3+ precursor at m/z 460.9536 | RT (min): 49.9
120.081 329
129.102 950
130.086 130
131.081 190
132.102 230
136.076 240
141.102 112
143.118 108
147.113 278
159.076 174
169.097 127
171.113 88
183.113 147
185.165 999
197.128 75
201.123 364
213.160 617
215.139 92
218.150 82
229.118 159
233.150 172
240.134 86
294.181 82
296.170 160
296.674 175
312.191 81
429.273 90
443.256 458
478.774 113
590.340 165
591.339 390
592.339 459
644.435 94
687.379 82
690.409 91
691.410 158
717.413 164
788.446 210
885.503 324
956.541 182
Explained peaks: y1-H2O 129.10, y1-NH3 130.09, y1 147.11, a2 185.17, b2 213.16, internal APA 240.13, y8^2 443.26, y9^2 478.77, y6 717.41, y7 788.45, y8 885.50, y9 956.54
Peptide candidates: {"LVIVAPAAEIKEK": "99%"}
Modified residues: none | Mass error: +0.1 ppm | Cleavages seen: 6 of 12 | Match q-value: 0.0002 | Source protein: Glycoside hydrolase family 13 (Ferpe_1722, H9UE35) | Taxon: Fervidobacterium pennivorans | Observed mass: 1379.839 Da | Residues whose order the peaks leave open: L1-V2, I3-V4, A8-E12

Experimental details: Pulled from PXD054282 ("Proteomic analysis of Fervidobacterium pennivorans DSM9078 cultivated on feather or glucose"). The sample was taken from Fervidobacterium pennivorans DSM 9078. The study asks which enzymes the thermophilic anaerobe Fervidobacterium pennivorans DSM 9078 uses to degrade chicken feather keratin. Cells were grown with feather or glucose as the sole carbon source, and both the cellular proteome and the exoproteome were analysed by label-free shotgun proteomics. Sample details: strain: DSM 9078; genome: CP003260. The proteins underwent trypsin digestion. Tandem mass spectra were obtained on Orbitrap Exploris 480.